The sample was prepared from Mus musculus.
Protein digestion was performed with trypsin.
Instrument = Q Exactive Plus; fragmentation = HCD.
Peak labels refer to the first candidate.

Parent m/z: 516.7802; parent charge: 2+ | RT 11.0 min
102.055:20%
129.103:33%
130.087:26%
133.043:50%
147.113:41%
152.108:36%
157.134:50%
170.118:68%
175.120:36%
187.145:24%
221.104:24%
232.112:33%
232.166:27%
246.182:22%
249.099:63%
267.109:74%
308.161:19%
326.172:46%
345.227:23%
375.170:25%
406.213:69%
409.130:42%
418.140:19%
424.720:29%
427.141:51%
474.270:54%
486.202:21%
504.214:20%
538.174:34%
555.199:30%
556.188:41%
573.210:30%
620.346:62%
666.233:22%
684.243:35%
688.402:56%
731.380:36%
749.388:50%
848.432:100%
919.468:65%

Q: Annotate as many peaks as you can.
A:
ion	m/z
immonium E	102.06
immonium C(cam)	133.04
a(2)	157.13
y(1)	175.12
y(3)	345.23
y(6)(2+)	424.72
y(4)	474.27
internal C(+57.02)K(+86.04)E-H2O	486.20
internal C(+57.02)K(+86.04)E	504.21
y(5)	688.40
y(6)	848.43
y(7)	919.47

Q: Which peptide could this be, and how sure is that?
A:
- LAC(+57.02)K(+86.04)EAVR (prob. 90%)

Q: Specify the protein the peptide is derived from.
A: T-complex protein 1 subunit alpha (Tcp1, P11983), residues 123 to 130.

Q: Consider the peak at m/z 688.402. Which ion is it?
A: Assignment for m/z 688.402: y(5), i.e. the last 5 residues (KEAVR), charge 1+.